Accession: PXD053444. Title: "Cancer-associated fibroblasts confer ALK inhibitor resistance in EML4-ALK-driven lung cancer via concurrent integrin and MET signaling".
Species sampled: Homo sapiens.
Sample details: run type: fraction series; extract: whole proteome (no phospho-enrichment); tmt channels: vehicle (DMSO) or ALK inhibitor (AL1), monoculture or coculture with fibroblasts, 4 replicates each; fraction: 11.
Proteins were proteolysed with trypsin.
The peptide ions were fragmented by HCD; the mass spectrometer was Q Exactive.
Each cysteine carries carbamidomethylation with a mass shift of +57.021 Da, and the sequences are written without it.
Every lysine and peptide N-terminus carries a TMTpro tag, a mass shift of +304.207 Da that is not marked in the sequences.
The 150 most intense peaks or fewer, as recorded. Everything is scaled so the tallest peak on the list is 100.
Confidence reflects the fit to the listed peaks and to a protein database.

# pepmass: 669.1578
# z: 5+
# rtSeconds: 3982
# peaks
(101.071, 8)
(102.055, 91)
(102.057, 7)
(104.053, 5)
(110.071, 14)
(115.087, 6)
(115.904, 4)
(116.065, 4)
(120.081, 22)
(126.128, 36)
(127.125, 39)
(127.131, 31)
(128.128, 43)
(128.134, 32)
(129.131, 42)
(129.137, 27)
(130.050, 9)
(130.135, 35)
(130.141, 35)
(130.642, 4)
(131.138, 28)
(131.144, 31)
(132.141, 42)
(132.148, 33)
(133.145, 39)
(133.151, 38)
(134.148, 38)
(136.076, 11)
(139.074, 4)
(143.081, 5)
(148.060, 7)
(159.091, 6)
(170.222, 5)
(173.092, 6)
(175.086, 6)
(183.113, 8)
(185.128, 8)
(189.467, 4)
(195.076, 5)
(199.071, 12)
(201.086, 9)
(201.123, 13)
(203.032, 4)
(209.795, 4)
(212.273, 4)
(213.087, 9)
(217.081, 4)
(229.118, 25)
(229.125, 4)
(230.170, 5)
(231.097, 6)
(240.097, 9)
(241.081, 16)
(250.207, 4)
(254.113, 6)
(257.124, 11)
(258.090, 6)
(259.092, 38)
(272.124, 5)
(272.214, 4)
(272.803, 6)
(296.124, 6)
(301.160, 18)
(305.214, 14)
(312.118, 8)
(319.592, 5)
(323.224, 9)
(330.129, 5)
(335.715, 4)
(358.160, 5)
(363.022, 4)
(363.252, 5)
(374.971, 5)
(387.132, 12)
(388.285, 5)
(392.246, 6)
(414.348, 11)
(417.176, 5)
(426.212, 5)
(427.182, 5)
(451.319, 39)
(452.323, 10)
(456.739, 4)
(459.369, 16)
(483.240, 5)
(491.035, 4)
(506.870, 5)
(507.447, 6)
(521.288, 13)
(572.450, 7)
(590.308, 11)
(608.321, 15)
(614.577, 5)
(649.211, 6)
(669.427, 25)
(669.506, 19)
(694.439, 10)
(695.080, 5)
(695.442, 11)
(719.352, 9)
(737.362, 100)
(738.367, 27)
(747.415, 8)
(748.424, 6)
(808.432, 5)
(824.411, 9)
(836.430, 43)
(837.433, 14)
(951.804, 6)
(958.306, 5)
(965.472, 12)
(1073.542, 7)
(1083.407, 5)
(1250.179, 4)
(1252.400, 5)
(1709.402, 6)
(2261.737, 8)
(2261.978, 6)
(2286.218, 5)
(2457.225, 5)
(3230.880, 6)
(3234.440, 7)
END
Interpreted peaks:
y(1) +K 451.319
b(1) +S 392.246
b(2) +E 521.288
b(3) +S 608.321
b(4) +E 737.362
b(5) +V 836.430
b(6) +E 965.472
b(3)-H2O 590.308
b(4)-H2O 719.352
a(5) 808.432
EAA-H2O internal 254.113
EAA internal 272.124
EEA-H2O internal 312.118
EEA internal 330.129
EVE internal 358.160
imm(Q) 101.071
imm(E) 102.055
imm(F) 120.081
whole tag 305.214
reporter 126.128
reporter 127.125
reporter 127.131
reporter 128.128
reporter 128.134
reporter 129.131
reporter 129.137
reporter 130.135
reporter 130.141
reporter 131.138
reporter 131.144
reporter 132.141
reporter 132.148
reporter 133.145
reporter 133.151
reporter 134.148
y(1) isotope 452.323
b(4) isotope 738.367
b(5) isotope 837.433
Hits:
#1 SESEVEEAAAIIAQRPDNPREFFK (prob. 90%)
Elemental formula: C135[13C]14H235N35[15N]4O47
Mass error: -0.7 ppm
Backbone bonds with an ion: 7 of 23
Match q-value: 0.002
Source protein: Drebrin (DBN1, Q16643)
Residues: 272-295
Organism: Homo sapiens
Precursor neutral mass: 3340.753 Da
Residues whose order the peaks leave open: E7-F23